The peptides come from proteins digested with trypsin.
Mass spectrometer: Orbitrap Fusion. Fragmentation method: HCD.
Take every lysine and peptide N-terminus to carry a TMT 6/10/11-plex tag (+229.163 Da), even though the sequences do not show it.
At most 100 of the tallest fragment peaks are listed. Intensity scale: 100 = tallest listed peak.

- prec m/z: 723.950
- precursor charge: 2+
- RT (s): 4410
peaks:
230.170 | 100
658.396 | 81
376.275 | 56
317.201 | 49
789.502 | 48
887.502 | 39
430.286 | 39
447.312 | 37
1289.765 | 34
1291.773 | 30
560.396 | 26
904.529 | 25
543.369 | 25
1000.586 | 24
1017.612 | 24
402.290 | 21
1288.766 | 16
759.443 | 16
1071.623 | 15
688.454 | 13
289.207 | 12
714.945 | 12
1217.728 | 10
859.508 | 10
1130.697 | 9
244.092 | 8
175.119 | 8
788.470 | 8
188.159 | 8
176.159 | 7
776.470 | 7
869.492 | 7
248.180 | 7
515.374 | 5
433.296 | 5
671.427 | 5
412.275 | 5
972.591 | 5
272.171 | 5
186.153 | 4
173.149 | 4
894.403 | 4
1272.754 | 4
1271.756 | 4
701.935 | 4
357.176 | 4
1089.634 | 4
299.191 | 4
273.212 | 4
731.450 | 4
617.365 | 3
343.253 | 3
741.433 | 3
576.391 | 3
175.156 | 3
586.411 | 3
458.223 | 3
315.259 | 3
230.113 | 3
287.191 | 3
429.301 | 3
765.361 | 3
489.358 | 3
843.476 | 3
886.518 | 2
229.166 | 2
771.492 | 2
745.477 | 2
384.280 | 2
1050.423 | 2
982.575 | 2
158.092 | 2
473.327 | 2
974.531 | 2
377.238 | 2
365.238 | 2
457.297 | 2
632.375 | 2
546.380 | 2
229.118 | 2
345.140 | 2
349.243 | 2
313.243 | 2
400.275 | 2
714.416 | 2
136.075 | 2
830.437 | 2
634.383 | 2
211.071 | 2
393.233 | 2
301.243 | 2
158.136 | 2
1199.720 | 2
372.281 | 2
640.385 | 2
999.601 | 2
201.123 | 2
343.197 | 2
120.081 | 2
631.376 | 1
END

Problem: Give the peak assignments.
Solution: y1 +K (376.28), y2 +A (447.31), y3 +L (560.40), y4 +Q (688.45), y5 +T (789.50), y6 +D (904.53), y7 +L (1017.61), y8 +I (1130.70), b1 +S (317.20), b2 +I (430.29), b3 +L (543.37), b4 +D (658.40), b5 +T (759.44), b6 +Q (887.50), b7 +L (1000.59), b8 +A (1071.62), y2-18 (429.30), y4-17 (671.43), y5-18 (771.49), y6-18 (886.52), y7-18 (999.60), b2-18 (412.28), b4-18 (640.39), b5-18 (741.43), b6-18 (869.49), b7-18 (982.58), a1 (289.21), a2 (402.29), a3 (515.37), a5 (731.45), a6 (859.51), a7 (972.59), prec-18^2 (714.95), LD-28 internal (201.12), LD internal (229.12), TQ internal (230.11), TQL internal (343.20), DTQ internal (345.14), LDTQ internal (458.22), cleaved tag (230.17)

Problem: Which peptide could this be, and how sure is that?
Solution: SILDTQLAK
Chance of being right: 0.99